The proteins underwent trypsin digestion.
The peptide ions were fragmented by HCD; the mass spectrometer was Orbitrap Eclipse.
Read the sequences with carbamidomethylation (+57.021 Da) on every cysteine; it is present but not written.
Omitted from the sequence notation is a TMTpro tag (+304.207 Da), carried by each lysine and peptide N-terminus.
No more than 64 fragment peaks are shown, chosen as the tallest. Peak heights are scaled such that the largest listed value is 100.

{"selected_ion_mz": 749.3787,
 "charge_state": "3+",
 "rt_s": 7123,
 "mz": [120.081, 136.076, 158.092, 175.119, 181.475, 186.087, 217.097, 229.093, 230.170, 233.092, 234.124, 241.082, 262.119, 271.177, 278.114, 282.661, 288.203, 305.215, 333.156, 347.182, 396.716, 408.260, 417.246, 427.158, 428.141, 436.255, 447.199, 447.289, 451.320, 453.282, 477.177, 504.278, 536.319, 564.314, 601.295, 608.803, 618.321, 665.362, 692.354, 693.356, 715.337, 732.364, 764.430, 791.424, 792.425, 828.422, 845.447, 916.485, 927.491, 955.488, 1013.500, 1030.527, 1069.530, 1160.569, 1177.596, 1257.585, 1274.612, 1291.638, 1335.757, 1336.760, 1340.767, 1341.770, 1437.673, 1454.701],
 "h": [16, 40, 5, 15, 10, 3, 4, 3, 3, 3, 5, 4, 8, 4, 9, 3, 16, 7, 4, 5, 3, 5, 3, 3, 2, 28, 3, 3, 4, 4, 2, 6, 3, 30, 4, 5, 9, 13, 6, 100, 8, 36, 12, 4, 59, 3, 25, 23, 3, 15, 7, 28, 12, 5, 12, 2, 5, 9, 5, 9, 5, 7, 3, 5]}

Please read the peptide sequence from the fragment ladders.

The precursor m/z of 749.3787 at charge 3+ translates to a neutral mass of 2245.114 Da.

Take water plus a proton (19.018) as the start and read the y series from the C-terminus:
y1 175.119: +156.101 = R
y2 288.203: +113.084 = L/I
y3 417.246: +129.043 = E
y4 504.278: +87.032 = S
y5 618.321: +114.043 = N
y6 732.364: +114.043 = N
y7 845.447: +113.083 = L/I
y8 916.485: +71.038 = A
y9 1030.527: +114.042 = N
y10 1177.596: +147.069 = F
y11 1291.638: +114.042 = N
y12 1454.701: +163.063 = Y
Remaining mass between the last y ion and MH+: 791.42 = a stretch that the mass alone does not identify

b ions, from the N-terminus, starting at a proton (1.007):
b1 436.255: +435.248 = M with the terminal +304.21
b2 564.314: +128.059 = Q
b3 693.356: +129.042 = E
b4 792.425: +99.069 = V
b5 955.488: +163.063 = Y
b6 1069.530: +114.042 = N

Peptide matched to the spectrum: MQEVYNFNAINNSEIR, computed mass 2245.112 Da. The masses do not tell L from I, so that choice is not read from the ladders.

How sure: confident
Annotation:
| m/z | ion |
|---|---|
| 693.356 | b3 |
| 792.425 | b4 |
| 136.076 | Y immonium |
| 732.364 | y6 |
| 564.314 | b2 |
| 1030.527 | y9 |
| 436.255 | b1 |
| 845.447 | y7 |
| 916.485 | y8 |
| 120.081 | F immonium |
| 288.203 | y2 |
| 175.119 | y1 |
| 955.488 | b5 |
| 665.362 | a3 |
| 1177.596 | y10 |
| 1069.530 | b6 |
| 764.430 | a4 |
| 1291.638 | y11 |
| 618.321 | y5 |
| 278.114 | internal YN |
| 262.119 | internal NF |
| 715.337 | y6-NH3 |
| 1013.500 | y9-NH3 |
| 305.215 | tag ion |
| 504.278 | y4 |
| 158.092 | y1-NH3 |
| 1274.612 | y11-NH3 |
| 408.260 | a1 |
| 1454.701 | y12 |
| 1160.569 | y10-NH3 |
| 234.124 | internal NF-CO |
| 271.177 | y2-NH3 |
| 333.156 | internal FNA |
| 601.295 | y5-NH3 |
| 1437.673 | y12-NH3 |
| 536.319 | a2 |
| 927.491 | a5 |
| 229.093 | internal NN |
| 186.087 | internal NA |
| 417.246 | y3 |
| 828.422 | y7-NH3 |
| 447.199 | internal NFNA |